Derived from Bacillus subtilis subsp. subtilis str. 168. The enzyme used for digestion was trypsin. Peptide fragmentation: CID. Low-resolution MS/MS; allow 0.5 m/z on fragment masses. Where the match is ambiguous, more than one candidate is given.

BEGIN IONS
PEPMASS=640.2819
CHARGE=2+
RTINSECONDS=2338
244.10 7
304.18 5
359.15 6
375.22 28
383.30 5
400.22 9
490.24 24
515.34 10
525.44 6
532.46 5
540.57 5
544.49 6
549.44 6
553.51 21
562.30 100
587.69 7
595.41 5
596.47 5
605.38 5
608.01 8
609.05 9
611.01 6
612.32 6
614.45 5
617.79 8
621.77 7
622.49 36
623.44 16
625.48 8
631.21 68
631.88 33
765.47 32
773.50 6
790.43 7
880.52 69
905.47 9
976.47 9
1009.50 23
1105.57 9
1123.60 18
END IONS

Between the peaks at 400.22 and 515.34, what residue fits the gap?
The interval measures 115.12 and matches aspartate (D), residue mass 115.03.

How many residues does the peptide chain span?
Number of residues: 11.

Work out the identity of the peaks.
304.18 [y2] | 375.22 [y3] | 490.24 [y4] | 765.47 [y6] | 880.52 [y7] | 1009.50 [y8] | 1123.60 [y9] | 562.30 [y9²⁺] | 400.22 [b4] | 515.34 [b5] | 790.43 [b7] | 905.47 [b8] | 976.47 [b9] | 1105.57 [b10] | 553.51 [y9-H2O²⁺] | 625.48 [b6-H2O] | 773.50 [b7-NH3] | 631.21 [precursor-H2O²⁺]

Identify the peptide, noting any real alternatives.
GVNEDQFDAER (almost certain)

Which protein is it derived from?
Glyceraldehyde-3-phosphate dehydrogenase 2 (gapB, O34425), residues 133 to 143.

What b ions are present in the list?
b4, b5, b7, b8, b9 and b10.